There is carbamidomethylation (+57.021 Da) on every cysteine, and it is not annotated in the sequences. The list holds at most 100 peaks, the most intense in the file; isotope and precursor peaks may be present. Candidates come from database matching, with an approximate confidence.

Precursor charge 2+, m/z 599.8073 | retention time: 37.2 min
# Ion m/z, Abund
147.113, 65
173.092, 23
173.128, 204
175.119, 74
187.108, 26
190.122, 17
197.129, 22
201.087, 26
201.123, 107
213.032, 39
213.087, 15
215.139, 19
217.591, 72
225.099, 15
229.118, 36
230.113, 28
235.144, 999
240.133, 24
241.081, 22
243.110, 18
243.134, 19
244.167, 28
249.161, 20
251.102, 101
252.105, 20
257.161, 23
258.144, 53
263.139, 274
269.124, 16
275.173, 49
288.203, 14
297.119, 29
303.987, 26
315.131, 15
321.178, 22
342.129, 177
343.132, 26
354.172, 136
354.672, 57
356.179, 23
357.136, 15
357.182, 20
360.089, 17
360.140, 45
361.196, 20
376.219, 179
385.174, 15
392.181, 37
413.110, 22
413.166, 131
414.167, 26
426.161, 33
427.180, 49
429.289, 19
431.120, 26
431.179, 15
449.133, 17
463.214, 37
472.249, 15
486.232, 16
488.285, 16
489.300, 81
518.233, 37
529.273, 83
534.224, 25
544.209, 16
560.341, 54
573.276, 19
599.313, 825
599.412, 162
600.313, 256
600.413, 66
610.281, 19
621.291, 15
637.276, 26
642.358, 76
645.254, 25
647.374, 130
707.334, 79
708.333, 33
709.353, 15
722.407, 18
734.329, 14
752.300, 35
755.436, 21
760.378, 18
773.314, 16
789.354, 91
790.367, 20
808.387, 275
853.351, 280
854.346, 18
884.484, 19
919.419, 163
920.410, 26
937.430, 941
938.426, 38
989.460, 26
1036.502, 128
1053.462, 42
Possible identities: {"EGQEILGPEAR": "90%"}
Elemental formula: C50H83N15O19
Precursor mass error: +0.9 ppm
Matched intensity: 5%
Cleavages seen: 6 of 10
Measured neutral mass: 1197.600 Da
Residues whose order the peaks leave open: E1-Q3, P8-A10
Peak annotations: y1 at 175.119, b3-18 at 297.119, b3 at 315.131, b4-18 at 426.161, y4 at 472.249, y5 at 529.273, y6 at 642.358, b7-18 at 709.353, y7 at 755.436, y8 at 884.484

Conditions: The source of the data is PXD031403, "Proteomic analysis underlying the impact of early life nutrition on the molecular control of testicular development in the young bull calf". The sample under study is from Bos taurus. Conditions of this sample: material: testes parenchyma. Protease for the digest: trypsin. MS instrument: Q Exactive | fragmentation: HCD.